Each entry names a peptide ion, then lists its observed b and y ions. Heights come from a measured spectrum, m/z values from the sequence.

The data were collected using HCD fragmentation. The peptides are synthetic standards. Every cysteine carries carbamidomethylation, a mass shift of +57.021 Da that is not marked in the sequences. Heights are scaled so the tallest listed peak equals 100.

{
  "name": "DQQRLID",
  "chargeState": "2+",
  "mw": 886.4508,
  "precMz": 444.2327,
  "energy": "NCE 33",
  "msms": [[134.045,31,"y1"],[244.093,33,"b2"],[247.129,15,"y2"],[264.630,56,"b4 2+"],[321.172,7,"b5 2+"],[372.151,3,"b3"],[377.714,9,"b6 2+"],[386.719,3,"y6 2+"],[516.314,28,"y4"],[528.253,100,"b4"],[641.337,89,"b5"],[644.373,85,"y5"],[754.421,9,"b6"],[772.431,3,"y6"]]
}

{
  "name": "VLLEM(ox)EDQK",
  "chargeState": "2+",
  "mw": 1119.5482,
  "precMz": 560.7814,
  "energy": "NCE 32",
  "msms": [[147.113,5,"y1"],[213.160,72,"b2"],[275.171,23,"y2"],[326.244,4,"b3"],[398.163,1,"y6 2+"],[454.705,14,"y7 2+"],[455.286,2,"b4"],[511.247,5,"y8 2+"],[519.241,10,"y4"],[666.276,30,"y5"],[795.319,52,"y6"],[846.391,1,"b7"],[908.403,100,"y7"],[1021.487,15,"y8"]]
}

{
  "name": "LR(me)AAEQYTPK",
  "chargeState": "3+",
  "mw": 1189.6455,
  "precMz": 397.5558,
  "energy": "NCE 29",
  "msms": [[147.113,17,"y1"],[178.126,3,"b3 2+"],[213.645,3,"b4 2+"],[244.166,100,"y2"],[278.166,7,"b5 2+"],[284.208,12,"b2"],[345.213,28,"y3"],[355.245,31,"b3"],[426.282,68,"b4"],[508.277,24,"y4"],[555.325,56,"b5"],[636.335,10,"y5"],[683.383,15,"b6"]]
}

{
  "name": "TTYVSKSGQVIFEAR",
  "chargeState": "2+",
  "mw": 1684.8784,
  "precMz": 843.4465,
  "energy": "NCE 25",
  "msms": [[246.156,40,"y2"],[366.166,40,"b3"],[465.234,20,"b4"],[522.267,20,"y4"],[611.333,20,"y11 2+"],[660.867,40,"y12 2+"],[742.399,60,"y13 2+"],[919.500,60,"y8"],[1006.532,100,"y9"],[1134.627,40,"y10"],[1221.659,80,"y11"]]
}

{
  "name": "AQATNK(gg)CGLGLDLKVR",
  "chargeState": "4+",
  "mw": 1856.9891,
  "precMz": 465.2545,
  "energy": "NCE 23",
  "msms": [[200.103,24,"b2"],[258.187,16,"y4 2+"],[271.140,5,"b3"],[274.187,2,"y2"],[315.700,1,"y5 2+"],[364.688,3,"b6 2+"],[372.188,1,"b4"],[372.242,1,"y6 2+"],[377.550,1,"y10 3+"],[400.753,9,"y7 2+"],[402.282,2,"y3"],[444.703,1,"b7 2+"],[458.262,5,"y11 3+"],[485.806,24,"y9 2+"],[486.231,1,"b5"],[496.277,8,"y12 3+"],[515.366,1,"y4"],[529.959,17,"y13 3+"],[553.638,100,"y14 3+"],[565.821,23,"y10 2+"],[596.325,4,"y15 3+"],[630.393,4,"y5"],[672.322,2,"b12 2+"],[686.890,3,"y11 2+"],[743.912,5,"y12 2+"],[800.499,4,"y7"]]
}

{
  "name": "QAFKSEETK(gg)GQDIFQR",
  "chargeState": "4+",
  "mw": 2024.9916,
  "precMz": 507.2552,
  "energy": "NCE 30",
  "msms": [[175.119,10,"y1"],[200.103,2,"b2"],[225.627,5,"y3 2+"],[303.178,20,"y2"],[388.528,2,"b9 3+"],[407.535,2,"b10 3+"],[450.246,100,"y3"],[461.219,2,"b8 2+"],[553.291,5,"y8 2+"],[562.298,1,"b5"],[563.330,19,"y4"],[575.281,1,"b14 3+"],[582.288,2,"b9 2+"],[603.815,3,"y9 2+"],[610.799,3,"b10 2+"],[633.318,2,"y15 3+"],[678.357,25,"y5"],[776.374,2,"y12 2+"],[806.416,3,"y6"],[863.437,13,"y7"],[921.431,5,"b8"]]
}

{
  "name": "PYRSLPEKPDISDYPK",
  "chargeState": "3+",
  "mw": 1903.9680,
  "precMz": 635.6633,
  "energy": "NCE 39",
  "msms": [[147.113,63,"y1"],[244.166,100,"y2"],[261.123,21,"b2"],[357.700,6,"b6 2+"],[407.229,33,"y3"],[417.224,17,"b3"],[467.729,10,"y8 2+"],[486.269,7,"b8 2+"],[504.257,31,"b4"],[609.288,22,"y5"],[617.341,55,"b5"],[714.393,9,"b6"],[722.372,23,"y6"],[749.880,9,"b13 2+"],[837.399,18,"y7"],[843.436,55,"b7"],[904.465,7,"y15 2+"],[934.452,30,"y8"],[971.531,41,"b8"]]
}